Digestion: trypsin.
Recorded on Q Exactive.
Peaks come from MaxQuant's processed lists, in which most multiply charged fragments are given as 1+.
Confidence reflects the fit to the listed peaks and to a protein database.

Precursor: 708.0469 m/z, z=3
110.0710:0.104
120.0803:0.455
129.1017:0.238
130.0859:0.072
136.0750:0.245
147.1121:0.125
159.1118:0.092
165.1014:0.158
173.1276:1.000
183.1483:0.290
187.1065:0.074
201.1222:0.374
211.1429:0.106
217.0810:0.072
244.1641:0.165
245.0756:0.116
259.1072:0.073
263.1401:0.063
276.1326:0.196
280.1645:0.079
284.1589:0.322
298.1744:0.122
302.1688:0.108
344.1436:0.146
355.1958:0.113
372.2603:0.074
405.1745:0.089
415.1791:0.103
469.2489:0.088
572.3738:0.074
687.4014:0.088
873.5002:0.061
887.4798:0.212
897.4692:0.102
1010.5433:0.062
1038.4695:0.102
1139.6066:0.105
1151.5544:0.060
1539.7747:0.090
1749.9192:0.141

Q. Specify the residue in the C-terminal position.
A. The residue is lysine (K).

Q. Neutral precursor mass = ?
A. Take the m/z, subtract 1.00728, multiply what remains by 3, and you get 2121.119 Da.

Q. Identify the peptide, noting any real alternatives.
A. SLTAPISVTDTYSVDTVKPK
ID confidence: confident
Could also be: -

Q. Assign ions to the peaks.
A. 129.1017 = y1-H2O, 130.0859 = y1-NH3, 136.0750 = imm Y, 147.1121 = y1, 159.1118 = SV-CO internal, 173.1276 = a2, 183.1483 = PI-CO internal, 187.1065 = SV internal, 201.1222 = b2, 211.1429 = PI internal, 217.0810 = TD internal, 244.1641 = y2, 280.1645 = PIS-H2O internal, 284.1589 = b3-H2O, 298.1744 = PIS internal, 302.1688 = b3, 355.1958 = b4-H2O, 372.2603 = y3, 572.3738 = y5, 687.4014 = y6, 873.5002 = y8, 1539.7747 = y14, 1749.9192 = y16